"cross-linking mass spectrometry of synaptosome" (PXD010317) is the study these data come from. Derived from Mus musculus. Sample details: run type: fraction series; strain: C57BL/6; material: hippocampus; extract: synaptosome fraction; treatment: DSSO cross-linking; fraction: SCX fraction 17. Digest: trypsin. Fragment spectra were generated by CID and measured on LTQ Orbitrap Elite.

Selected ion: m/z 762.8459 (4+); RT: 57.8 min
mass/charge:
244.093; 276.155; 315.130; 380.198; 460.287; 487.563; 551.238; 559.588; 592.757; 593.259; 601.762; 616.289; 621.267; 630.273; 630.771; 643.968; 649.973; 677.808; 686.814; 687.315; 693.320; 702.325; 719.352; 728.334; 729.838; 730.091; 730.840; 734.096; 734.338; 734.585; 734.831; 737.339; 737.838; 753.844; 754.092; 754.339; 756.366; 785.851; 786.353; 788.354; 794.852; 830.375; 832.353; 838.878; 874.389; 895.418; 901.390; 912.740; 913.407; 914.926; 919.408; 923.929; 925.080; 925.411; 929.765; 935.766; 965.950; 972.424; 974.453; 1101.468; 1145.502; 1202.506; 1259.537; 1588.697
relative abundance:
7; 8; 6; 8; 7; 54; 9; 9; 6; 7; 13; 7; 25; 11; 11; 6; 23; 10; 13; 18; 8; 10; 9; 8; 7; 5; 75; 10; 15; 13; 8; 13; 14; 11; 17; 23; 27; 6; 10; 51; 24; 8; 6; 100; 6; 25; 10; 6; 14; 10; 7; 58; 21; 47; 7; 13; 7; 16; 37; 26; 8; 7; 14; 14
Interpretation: EAMTAIAEAC[+57.0215]MLPWTAEQVM[+15.9949]SMAFSQK, doubtful, 35% / EAMTAIAEAC[+57.0215]MLPWTAEQVMSM[+15.9949]AFSQK, doubtful, 25%
The site of the modification is ambiguous.
Ions assigned, taking the likeliest candidate:
y12²⁺: 686.814
y13²⁺: 737.339
y14²⁺: 830.375
y12-H2O²⁺: 677.808
y13-H2O²⁺: 728.334
y12²⁺ iso1: 687.315
y13²⁺ iso1: 737.838